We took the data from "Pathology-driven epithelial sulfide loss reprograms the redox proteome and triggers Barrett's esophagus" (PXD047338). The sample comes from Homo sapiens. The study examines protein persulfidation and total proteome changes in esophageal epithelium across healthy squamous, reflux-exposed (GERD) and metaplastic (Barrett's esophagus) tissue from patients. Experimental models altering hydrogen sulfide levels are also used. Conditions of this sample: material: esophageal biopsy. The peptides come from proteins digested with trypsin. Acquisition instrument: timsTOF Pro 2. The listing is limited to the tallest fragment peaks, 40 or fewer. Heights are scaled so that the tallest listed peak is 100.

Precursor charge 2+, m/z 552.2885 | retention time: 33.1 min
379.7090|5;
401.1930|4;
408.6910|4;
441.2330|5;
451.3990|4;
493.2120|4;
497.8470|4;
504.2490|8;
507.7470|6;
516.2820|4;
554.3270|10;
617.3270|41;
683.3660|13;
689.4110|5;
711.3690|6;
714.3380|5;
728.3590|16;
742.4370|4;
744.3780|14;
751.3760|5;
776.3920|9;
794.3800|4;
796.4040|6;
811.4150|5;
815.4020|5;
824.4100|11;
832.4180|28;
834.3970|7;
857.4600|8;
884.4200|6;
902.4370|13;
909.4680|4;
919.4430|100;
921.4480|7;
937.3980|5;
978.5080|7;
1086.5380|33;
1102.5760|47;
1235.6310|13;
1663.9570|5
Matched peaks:
y4 504.2490
y5 617.3270
y7 832.4180
y8 919.4430
y6-NH3 728.3590
y7-NH3 815.4020
y8-NH3 902.4370
b7-H2O 711.3690
Rank 1: ALSSQLEEAR (90%)
PTMs: none
Calculated monoisotopic mass: 1102.5619 Da
Precursor error: +0.5 ppm
Matched intensity: 44%
Source protein: Serine/threonine-protein kinase MRCK gamma (CDC42BPG, Q6DT37)
Residues the ladder does not order: A1-L2, S4-Q5, E7-R10